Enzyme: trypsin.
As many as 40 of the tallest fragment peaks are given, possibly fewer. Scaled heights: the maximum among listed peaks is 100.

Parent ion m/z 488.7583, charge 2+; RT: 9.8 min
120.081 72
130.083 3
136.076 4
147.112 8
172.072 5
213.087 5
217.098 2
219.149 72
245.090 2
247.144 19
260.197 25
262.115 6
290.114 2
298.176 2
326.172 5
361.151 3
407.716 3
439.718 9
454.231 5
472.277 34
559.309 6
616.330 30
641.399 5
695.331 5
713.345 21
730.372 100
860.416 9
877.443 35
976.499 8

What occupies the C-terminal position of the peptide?
Lysine (K).

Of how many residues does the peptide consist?
Residue count: 9.

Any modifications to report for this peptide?
No, nothing to report.

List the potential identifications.
1) VFNGSPDIK [0.99]

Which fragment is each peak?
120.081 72 F immonium
130.083 3 ?
136.076 4 ?
147.112 8 y1
172.072 5 internal-NG
213.087 5 internal-PD
217.098 2 ?
219.149 72 a2
245.090 2 ?
247.144 19 b2
260.197 25 y2
262.115 6 ?
290.114 2 ?
298.176 2 ?
326.172 5 internal-PDI
361.151 3 ?
407.716 3 ?
439.718 9 ?
454.231 5 ?
472.277 34 y4
559.309 6 y5
616.330 30 y6
641.399 5 ?
695.331 5 ?
713.345 21 y7-NH3
730.372 100 y7
860.416 9 y8-NH3
877.443 35 y8
976.499 8 ?

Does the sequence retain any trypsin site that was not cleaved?
None were missed.